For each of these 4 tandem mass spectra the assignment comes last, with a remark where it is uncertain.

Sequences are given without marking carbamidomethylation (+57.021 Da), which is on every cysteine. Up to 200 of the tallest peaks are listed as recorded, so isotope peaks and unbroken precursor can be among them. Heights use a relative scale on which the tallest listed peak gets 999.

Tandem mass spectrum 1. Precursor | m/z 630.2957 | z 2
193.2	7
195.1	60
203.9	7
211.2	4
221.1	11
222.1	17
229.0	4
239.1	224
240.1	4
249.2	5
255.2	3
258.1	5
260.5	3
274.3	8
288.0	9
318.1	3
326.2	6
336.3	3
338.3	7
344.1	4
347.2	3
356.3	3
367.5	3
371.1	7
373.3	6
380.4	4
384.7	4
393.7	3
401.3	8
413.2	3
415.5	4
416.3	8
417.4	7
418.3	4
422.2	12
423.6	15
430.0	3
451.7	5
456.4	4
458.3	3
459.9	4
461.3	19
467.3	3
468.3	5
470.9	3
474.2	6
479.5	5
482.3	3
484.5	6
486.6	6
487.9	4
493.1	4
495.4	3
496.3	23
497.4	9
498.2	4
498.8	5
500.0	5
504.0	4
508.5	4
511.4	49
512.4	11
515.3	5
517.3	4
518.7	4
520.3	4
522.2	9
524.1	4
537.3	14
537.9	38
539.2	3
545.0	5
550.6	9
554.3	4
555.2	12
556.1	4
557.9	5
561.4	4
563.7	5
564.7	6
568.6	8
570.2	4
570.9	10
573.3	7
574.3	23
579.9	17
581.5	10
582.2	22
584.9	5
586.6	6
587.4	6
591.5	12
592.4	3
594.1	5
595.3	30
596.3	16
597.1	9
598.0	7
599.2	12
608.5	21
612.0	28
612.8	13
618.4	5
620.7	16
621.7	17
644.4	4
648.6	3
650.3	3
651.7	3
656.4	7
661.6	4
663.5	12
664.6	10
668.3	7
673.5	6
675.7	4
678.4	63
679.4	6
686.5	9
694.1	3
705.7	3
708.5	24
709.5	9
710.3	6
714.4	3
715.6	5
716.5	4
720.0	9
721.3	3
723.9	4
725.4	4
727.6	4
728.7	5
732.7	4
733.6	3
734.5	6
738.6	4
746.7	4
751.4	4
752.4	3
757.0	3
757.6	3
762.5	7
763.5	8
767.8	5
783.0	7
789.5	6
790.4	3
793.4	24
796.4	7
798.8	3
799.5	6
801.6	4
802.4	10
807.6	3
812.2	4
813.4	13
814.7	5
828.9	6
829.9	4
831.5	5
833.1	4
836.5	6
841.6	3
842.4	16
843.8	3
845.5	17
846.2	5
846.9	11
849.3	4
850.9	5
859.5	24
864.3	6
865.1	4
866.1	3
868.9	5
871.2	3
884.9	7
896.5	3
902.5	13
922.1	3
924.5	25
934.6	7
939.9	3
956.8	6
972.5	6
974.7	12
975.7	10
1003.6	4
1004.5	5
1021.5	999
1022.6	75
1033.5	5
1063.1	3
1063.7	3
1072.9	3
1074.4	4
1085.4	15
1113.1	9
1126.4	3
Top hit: not identified

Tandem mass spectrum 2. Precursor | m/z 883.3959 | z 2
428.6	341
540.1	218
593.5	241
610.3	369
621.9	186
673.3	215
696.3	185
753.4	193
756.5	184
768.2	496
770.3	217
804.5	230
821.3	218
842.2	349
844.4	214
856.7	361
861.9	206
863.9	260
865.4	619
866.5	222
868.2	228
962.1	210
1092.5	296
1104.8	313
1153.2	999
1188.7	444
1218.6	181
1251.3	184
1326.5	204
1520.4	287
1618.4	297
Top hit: no reliable match

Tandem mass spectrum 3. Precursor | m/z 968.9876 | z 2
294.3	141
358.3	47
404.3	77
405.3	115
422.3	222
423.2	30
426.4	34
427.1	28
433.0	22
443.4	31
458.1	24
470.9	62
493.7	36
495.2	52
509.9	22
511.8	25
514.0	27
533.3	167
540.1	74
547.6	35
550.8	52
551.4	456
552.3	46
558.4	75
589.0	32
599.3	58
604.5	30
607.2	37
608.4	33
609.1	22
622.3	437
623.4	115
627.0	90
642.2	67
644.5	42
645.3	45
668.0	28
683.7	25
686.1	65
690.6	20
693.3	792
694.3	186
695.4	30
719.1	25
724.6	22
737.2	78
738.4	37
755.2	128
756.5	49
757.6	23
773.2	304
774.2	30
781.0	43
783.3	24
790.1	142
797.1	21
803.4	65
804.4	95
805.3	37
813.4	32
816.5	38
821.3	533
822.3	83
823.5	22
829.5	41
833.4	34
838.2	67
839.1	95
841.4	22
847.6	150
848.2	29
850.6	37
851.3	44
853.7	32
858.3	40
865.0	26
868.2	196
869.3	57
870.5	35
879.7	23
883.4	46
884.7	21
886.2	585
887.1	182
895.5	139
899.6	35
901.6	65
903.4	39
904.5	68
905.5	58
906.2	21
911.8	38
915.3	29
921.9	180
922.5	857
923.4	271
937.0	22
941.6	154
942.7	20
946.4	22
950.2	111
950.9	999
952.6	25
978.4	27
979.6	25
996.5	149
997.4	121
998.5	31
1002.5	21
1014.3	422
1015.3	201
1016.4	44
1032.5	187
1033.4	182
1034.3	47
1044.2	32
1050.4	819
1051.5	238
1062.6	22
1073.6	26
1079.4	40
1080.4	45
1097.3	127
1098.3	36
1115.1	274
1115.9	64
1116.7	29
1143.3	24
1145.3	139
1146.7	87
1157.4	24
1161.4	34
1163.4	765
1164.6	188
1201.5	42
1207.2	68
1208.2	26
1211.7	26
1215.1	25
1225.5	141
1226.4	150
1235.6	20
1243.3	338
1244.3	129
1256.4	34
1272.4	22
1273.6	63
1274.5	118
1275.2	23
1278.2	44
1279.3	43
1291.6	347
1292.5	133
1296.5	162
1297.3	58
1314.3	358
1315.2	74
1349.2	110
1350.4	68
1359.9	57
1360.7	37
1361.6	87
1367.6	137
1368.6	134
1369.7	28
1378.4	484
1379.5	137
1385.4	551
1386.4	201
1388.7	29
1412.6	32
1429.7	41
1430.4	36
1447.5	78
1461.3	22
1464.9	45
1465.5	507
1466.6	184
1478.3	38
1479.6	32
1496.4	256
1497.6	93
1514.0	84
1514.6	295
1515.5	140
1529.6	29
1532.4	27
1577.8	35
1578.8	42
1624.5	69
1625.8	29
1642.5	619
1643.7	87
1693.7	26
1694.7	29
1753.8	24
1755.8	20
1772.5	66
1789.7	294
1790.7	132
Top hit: no reliable match

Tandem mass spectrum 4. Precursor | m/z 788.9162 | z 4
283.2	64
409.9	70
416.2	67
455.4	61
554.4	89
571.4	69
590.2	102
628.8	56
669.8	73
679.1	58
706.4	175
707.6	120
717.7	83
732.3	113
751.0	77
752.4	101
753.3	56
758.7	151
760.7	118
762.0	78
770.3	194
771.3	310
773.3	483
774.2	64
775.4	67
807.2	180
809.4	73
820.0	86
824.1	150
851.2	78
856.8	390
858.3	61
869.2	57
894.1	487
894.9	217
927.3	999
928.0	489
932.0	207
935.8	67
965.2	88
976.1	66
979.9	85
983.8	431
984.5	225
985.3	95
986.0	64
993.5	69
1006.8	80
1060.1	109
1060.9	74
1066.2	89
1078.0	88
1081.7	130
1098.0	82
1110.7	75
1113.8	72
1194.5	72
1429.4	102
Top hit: not identified

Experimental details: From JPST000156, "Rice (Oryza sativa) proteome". The sample comes from Oryza sativa. Proteins were cut into peptides with trypsin. Data acquired on LTQ Orbitrap. Low-resolution MS/MS; allow 0.5 m/z on fragment masses.